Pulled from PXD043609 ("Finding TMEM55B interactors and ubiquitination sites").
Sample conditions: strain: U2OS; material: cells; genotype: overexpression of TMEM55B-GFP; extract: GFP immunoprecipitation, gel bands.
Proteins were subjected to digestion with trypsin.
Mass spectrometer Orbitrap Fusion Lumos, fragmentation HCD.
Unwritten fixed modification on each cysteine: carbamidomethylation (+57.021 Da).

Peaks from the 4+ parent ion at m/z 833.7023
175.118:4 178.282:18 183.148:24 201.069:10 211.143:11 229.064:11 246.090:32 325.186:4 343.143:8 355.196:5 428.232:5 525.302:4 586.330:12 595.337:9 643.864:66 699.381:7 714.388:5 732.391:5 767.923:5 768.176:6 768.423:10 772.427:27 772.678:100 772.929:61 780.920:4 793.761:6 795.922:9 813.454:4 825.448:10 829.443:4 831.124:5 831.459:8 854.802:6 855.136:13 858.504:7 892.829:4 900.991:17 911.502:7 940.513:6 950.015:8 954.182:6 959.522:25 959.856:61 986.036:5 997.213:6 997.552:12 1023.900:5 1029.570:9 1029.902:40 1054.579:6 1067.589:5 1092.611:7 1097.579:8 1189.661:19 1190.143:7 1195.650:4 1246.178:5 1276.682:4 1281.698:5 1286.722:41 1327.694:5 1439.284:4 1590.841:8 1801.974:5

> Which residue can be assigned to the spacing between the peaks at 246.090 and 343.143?
The match is proline (P): gap 97.053, residue mass 97.053.

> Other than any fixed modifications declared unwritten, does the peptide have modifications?
No, nothing to report.

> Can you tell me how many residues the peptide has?
31 amino acid residues.

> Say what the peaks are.
y11(2+) (643.864); y11 (1286.722); b2 (246.090); y29(4+) (772.427); y10 (1189.661); y23(3+) iso1 (855.136); y28(3+) iso1 (997.552); y10-18(2+) (586.330); b2-17 (229.064); y29(3+) (1029.570); y10(2+) (595.337); y16(2+) (950.015); b3 (343.143); y22(3+) iso1 (831.459); y19(2+) (1097.579); y9 (1092.611); y25(3+) (911.502); y7 (858.504); y12-17(2+) (699.381); y26(3+) (940.513); y23(3+) (854.802); y28(3+) (997.213); internal-PLGS (355.196); y30(3+) (1067.589); y23(2+) (1281.698); y22(3+) (831.124); y22(2+) (1246.178); y1 (175.118); internal-PLGSGL (525.302); internal-NPL (325.186)

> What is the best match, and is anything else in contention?
MNPLGSGLALAISHASHFLQPPPHQSIIIER
Confidence in the match: 99%